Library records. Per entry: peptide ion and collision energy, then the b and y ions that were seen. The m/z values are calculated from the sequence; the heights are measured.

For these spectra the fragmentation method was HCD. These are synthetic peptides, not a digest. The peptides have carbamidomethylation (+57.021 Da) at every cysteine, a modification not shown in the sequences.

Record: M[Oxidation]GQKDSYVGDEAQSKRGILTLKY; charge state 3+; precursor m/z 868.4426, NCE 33
```text
182.081 (0.120) "y1+"
205.064 (0.190) "b2+"
310.176 (1.000) "y2+"
333.123 (0.380) "b3+"
413.674 (0.040) "b7++"
423.260 (0.110) "y3+"
461.218 (0.070) "b4+"
463.208 (0.040) "b8++"
524.308 (0.100) "y4+"
549.232 (0.090) "b10++"
576.245 (0.200) "b5+"
613.753 (0.110) "b11++"
637.392 (0.030) "y5+"
649.272 (0.030) "b12++"
663.277 (0.090) "b6+"
689.414 (0.110) "y12++"
753.936 (0.130) "y13++"
811.449 (0.040) "y14++"
826.340 (0.210) "b7+"
839.960 (0.100) "y15++"
889.494 (0.190) "y16++"
925.408 (0.110) "b8+"
963.599 (0.040) "y8+"
971.026 (0.070) "y17++"
983.968 (0.100) "b18++"
1014.542 (0.200) "y18++"
1040.510 (0.110) "b19++"
1072.055 (0.210) "y19++"
1091.034 (0.140) "b20++"
1097.457 (0.120) "b10+"
1136.103 (0.160) "y20++"
1147.576 (0.190) "b21++"
1178.726 (0.080) "y10+"
1306.784 (0.050) "y11+"
```

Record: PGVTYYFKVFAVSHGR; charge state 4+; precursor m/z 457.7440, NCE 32
```text
155.081 (0.270) "b2+"
175.119 (0.250) "y1+"
185.103 (0.230) "y3++"
228.619 (0.240) "y4++"
232.140 (0.300) "y2+"
254.150 (0.250) "b3+"
278.154 (0.080) "y5++"
313.672 (0.120) "y6++"
334.194 (0.050) "y9+++"
355.198 (0.110) "b4+"
369.199 (0.450) "y3+"
383.217 (0.050) "y10+++"
387.206 (0.210) "y7++"
436.741 (0.130) "y8++"
437.572 (0.040) "y11+++"
456.231 (1.000) "y4+"
491.926 (0.040) "y12+++"
500.788 (0.270) "y9++"
518.261 (0.190) "b5+"
525.609 (0.080) "y13+++"
528.282 (0.080) "b9++"
555.300 (0.360) "y5+"
558.631 (0.020) "y14+++"
574.322 (0.190) "y10++"
577.639 (0.030) "y15+++"
601.816 (0.030) "b10++"
626.337 (0.360) "y6+"
637.334 (0.030) "b11++"
655.854 (0.240) "y11++"
681.324 (0.130) "b6+"
737.385 (0.130) "y12++"
773.405 (0.430) "y7+"
787.909 (0.210) "y13++"
828.393 (0.070) "b7+"
872.474 (0.220) "y8+"
956.488 (0.030) "b8+"
1000.569 (0.030) "y9+"
1147.637 (0.020) "y10+"
```

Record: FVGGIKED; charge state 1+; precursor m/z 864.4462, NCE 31
```text
247.144 (0.210) "b2+"
263.087 (0.040) "y2+"
304.166 (0.070) "b3+"
361.187 (0.650) "b4+"
391.182 (1.000) "y3+"
474.271 (0.220) "b5+"
504.266 (0.080) "y4+"
561.288 (0.100) "y5+"
602.366 (0.080) "b6+"
618.309 (0.380) "y6+"
717.378 (0.080) "y7+"
731.409 (0.290) "b7+"
```

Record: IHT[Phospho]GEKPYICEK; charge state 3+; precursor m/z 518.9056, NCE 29
```text
147.113 (0.162) "y1+"
251.150 (0.794) "b2+"
276.155 (0.073) "y2+"
373.665 (0.044) "b6++"
405.197 (0.897) "y6++"
422.192 (0.029) "b7++"
432.164 (0.059) "b3+"
436.186 (0.250) "y3+"
469.244 (0.147) "y7++"
503.723 (0.073) "b8++"
549.270 (0.309) "y4+"
560.265 (0.029) "b9++"
562.276 (0.206) "y9++"
618.228 (0.294) "b5+"
640.281 (0.029) "b10++"
652.783 (0.073) "y10++"
704.802 (0.029) "b11++"
712.333 (0.338) "y5+"
721.313 (0.265) "y11++"
746.323 (0.103) "b6+"
809.386 (1.000) "y6+"
937.481 (0.059) "y7+"
1123.545 (0.029) "y9+"
```

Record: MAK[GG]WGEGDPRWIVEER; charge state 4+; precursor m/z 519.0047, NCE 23
```text
203.085 (0.040) "b2+"
304.162 (0.030) "y2+"
316.155 (0.020) "b4++"
344.665 (0.020) "b5++"
409.187 (0.050) "b6++"
433.204 (0.040) "y3+"
445.223 (0.040) "b3+"
495.211 (0.140) "b8++"
532.273 (0.030) "y4+"
542.799 (1.000) "y8++"
543.599 (0.010) "y13+++"
600.312 (0.010) "y9++"
624.311 (0.060) "y14+++"
628.823 (0.150) "y10++"
631.302 (0.030) "b4+"
647.990 (0.110) "y15+++"
688.324 (0.020) "b5+"
693.344 (0.050) "y11++"
714.828 (0.020) "b11++"
721.855 (0.120) "y12++"
771.370 (0.020) "b12++"
814.894 (0.040) "y13++"
```

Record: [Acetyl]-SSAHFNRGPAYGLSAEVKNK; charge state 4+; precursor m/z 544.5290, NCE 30
```text
131.081 (0.040) "y2++"
147.113 (0.090) "y1+"
217.082 (0.010) "b2+"
244.663 (0.060) "y4++"
261.156 (0.140) "y2+"
288.119 (0.050) "b3+"
309.184 (0.040) "y5++"
344.703 (0.120) "y6++"
388.219 (0.160) "y7++"
389.251 (0.150) "y3+"
421.699 (0.020) "b7++"
425.178 (0.080) "b4+"
426.235 (0.020) "y12+++"
429.867 (0.010) "b12+++"
444.761 (0.020) "y8++"
450.210 (0.060) "b8++"
488.319 (0.220) "y4+"
496.572 (0.050) "b14+++"
498.736 (0.020) "b9++"
520.251 (0.060) "b15+++"
534.255 (0.270) "b10++"
572.246 (0.030) "b5+"
584.313 (0.060) "y16+++"
615.786 (0.200) "b11++"
617.362 (0.290) "y5+"
629.999 (0.130) "y17+++"
644.297 (1.000) "b12++"
677.001 (0.030) "b19+++"
682.689 (0.030) "y19+++"
688.399 (0.200) "y6+"
700.839 (0.310) "b13++"
744.355 (0.240) "b14++"
775.431 (0.160) "y7+"
779.873 (0.060) "b15++"
844.395 (0.070) "b16++"
875.965 (0.020) "y16++"
899.412 (0.020) "b8+"
945.536 (0.020) "y9+"
```

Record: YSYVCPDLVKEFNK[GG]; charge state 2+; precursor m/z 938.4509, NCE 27
```text
251.103 (0.140) "b2+"
261.156 (0.240) "y1+"
375.199 (0.170) "y2+"
414.166 (0.370) "b3+"
513.234 (0.240) "b4+"
522.267 (0.080) "y3+"
602.322 (0.060) "y9++"
651.310 (0.070) "y4+"
682.337 (0.240) "y10++"
731.872 (0.030) "y11++"
779.405 (0.300) "y5+"
813.403 (0.060) "y12++"
856.919 (0.030) "y13++"
878.473 (0.130) "y6+"
885.345 (0.020) "b7+"
991.557 (0.090) "y7+"
998.429 (0.030) "b8+"
1097.497 (0.040) "b9+"
1106.584 (0.050) "y8+"
1203.637 (1.000) "y9+"
1354.635 (0.030) "b11+"
1363.667 (0.460) "y10+"
1462.736 (0.100) "y11+"
1501.703 (0.040) "b12+"
1615.746 (0.040) "b13+"
1625.799 (0.010) "y12+"
```

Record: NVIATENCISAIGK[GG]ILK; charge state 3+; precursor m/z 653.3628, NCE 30
```text
147.113 (0.260) "y1+"
187.144 (0.280) "y3++"
214.119 (0.790) "b2+"
260.197 (0.130) "y2+"
327.203 (0.260) "b3+"
373.281 (0.110) "y3+"
398.240 (0.070) "b4+"
499.287 (0.040) "b5+"
615.419 (0.050) "y4+"
665.879 (0.070) "y11++"
672.440 (0.560) "y5+"
730.401 (0.040) "y12++"
780.924 (0.220) "y13++"
785.524 (0.260) "y6+"
816.443 (0.290) "y14++"
856.561 (0.260) "y7+"
872.985 (0.430) "y15++"
902.404 (0.070) "b8+"
943.594 (1.000) "y8+"
1056.678 (0.240) "y9+"
1216.708 (0.140) "y10+"
1330.751 (0.130) "y11+"
```

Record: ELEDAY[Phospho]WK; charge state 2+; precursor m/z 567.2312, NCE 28
```text
147.113 (0.100) "y1+"
243.134 (0.190) "b2+"
324.133 (0.050) "y4++"
333.192 (0.500) "y2+"
372.177 (0.020) "b3+"
381.647 (0.030) "y5++"
446.168 (0.030) "y6++"
487.203 (0.020) "b4+"
502.710 (0.020) "y7++"
558.241 (0.040) "b5+"
576.222 (0.520) "y3+"
647.259 (0.560) "y4+"
762.286 (1.000) "y5+"
891.328 (0.520) "y6+"
1004.412 (0.040) "y7+"
```

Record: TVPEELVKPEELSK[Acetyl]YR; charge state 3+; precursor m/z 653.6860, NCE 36
```text
175.119 (0.050) "y1+"
201.123 (0.080) "b2+"
338.182 (0.040) "y2+"
508.288 (0.040) "y3+"
532.275 (0.110) "y8++"
595.320 (0.170) "y4+"
596.322 (0.180) "y9++"
645.856 (0.010) "y10++"
702.398 (0.030) "y11++"
708.404 (0.130) "y5+"
766.920 (0.090) "y12++"
831.441 (0.110) "y13++"
837.446 (0.140) "y6+"
879.967 (0.070) "y14++"
966.489 (0.110) "y7+"
1063.542 (1.000) "y8+"
1191.637 (0.210) "y9+"
1290.705 (0.090) "y10+"
1403.789 (0.020) "y11+"
```

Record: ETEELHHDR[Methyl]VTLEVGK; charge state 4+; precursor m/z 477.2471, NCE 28
```text
147.113 (0.210) "y1+"
204.134 (0.290) "y2+"
231.098 (0.110) "b2+"
303.203 (0.200) "y3+"
360.140 (0.020) "b3+"
389.888 (0.150) "y10+++"
432.245 (0.070) "y4+"
435.574 (0.580) "y11+++"
458.285 (0.110) "y8++"
473.269 (0.530) "y12+++"
515.798 (0.220) "y9++"
516.283 (0.760) "y13+++"
535.262 (0.030) "b13+++"
545.329 (0.020) "y5+"
559.297 (1.000) "y14+++"
584.328 (0.840) "y10++"
592.979 (0.270) "y15+++"
652.857 (0.350) "y11++"
709.399 (0.110) "y12++"
737.868 (0.060) "b12++"
773.920 (0.070) "y13++"
```

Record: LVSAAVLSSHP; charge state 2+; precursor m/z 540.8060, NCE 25
```text
116.071 (0.040) "y1+"
213.160 (0.550) "b2+"
253.130 (0.030) "y2+"
300.192 (0.080) "b3+"
340.162 (0.040) "y3+"
371.229 (0.030) "b4+"
427.194 (0.170) "y4+"
434.730 (0.050) "y9++"
442.266 (0.120) "b5+"
483.274 (0.010) "b10++"
484.264 (0.020) "y10++"
540.278 (0.260) "y5+"
541.334 (0.070) "b6+"
639.346 (0.190) "y6+"
654.419 (0.020) "b7+"
710.383 (0.200) "y7+"
781.420 (0.100) "y8+"
868.452 (1.000) "y9+"
965.541 (0.020) "b10+"
967.521 (0.030) "y10+"
```

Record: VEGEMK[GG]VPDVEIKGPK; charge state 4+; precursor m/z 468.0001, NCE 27
```text
147.113 (0.020) "y1+"
229.118 (0.190) "b2+"
244.166 (0.020) "y2+"
271.687 (0.020) "y5++"
286.140 (0.020) "b3+"
301.187 (0.070) "y3+"
328.190 (0.100) "y9+++"
385.742 (0.100) "y7++"
394.684 (0.030) "b6++"
415.182 (0.060) "b4+"
429.282 (0.030) "y4+"
441.926 (0.020) "y11+++"
443.256 (0.030) "y8++"
485.606 (0.050) "y12+++"
491.782 (1.000) "y9++"
528.620 (0.040) "y13+++"
541.316 (0.150) "y10++"
546.223 (0.030) "b5+"
547.627 (0.080) "y14+++"
662.385 (0.030) "y11++"
671.409 (0.100) "y6+"
727.905 (0.040) "y12++"
770.477 (0.090) "y7+"
788.361 (0.100) "b6+"
885.504 (0.110) "y8+"
887.429 (0.010) "b7+"
982.557 (0.110) "y9+"
```